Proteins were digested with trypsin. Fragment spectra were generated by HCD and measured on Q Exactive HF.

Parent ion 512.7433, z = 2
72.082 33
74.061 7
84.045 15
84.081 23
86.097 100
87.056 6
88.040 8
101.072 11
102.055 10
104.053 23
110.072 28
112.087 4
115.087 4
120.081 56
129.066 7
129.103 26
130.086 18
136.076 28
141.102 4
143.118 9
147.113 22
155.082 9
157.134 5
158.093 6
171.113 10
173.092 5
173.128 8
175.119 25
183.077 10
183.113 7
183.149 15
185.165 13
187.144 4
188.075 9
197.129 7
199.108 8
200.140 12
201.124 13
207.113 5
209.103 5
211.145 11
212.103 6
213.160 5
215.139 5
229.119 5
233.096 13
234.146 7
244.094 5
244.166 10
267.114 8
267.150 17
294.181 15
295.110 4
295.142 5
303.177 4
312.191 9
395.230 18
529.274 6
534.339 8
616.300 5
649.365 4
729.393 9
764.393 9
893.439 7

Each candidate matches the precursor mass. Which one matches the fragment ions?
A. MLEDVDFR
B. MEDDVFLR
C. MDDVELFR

B
A count of matched b and y ions gives 2 for A, 5 for B and 2 for C.

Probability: 0.99
Peaks accounted for: 72.082 -> immonium V, 84.045 -> immonium E-H2O, 86.097 -> immonium L/I, 88.040 -> immonium D, 102.055 -> immonium E, 104.053 -> immonium M, 112.087 -> immonium R-NH3, 120.081 -> immonium F, 158.093 -> y1-NH3, 175.119 -> y1, 233.096 -> a2, 534.339 -> y4, 649.365 -> y5, 764.393 -> y6, 893.439 -> y7